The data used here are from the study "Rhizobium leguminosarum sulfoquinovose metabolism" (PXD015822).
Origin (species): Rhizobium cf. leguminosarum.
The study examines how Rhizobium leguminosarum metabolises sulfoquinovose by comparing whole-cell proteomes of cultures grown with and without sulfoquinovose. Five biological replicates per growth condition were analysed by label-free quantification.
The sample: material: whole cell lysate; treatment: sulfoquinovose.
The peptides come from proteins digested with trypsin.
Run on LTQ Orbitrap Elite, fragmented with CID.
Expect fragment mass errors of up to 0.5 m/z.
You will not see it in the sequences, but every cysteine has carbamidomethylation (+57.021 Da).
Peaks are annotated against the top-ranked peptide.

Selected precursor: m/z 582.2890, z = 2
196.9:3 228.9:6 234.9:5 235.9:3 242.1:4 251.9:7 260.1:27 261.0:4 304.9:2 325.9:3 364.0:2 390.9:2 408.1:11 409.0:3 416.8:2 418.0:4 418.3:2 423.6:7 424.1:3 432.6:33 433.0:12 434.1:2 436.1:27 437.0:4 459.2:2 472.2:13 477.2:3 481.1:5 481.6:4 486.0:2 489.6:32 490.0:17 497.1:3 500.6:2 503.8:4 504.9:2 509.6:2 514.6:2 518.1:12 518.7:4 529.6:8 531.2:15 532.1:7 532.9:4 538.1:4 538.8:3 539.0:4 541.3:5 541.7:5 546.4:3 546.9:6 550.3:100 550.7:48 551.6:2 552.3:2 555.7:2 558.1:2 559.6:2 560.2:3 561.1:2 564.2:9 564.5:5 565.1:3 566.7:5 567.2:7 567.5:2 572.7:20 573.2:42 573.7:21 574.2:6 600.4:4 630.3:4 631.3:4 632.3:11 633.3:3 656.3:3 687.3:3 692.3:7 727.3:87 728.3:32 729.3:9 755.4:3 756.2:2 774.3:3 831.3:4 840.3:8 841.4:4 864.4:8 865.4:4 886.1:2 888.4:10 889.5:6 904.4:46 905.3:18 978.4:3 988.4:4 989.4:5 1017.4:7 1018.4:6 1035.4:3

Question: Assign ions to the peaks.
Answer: 260.1 y2; 472.2 y4; 600.4 y5; 687.3 y6; 774.3 y7; 831.3 y8; 888.4 y9; 1035.4 y10; 518.1 y10^2+; 477.2 b6; 564.2 b7; 692.3 b8; 904.4 b10; 573.2 precursor-18^2+; 889.5 y9 13C; 905.3 b10 13C

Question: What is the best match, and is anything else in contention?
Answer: AGM[+15.9949]GGSSKPDLK - 0.99

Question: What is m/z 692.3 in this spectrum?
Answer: The ion at m/z 692.3 is b8, corresponding to the first 8 residues (AGMGGSSK), charge 1+.

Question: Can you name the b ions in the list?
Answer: b6, b7, b8 and b10.

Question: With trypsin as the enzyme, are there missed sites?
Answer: No missed cleavages.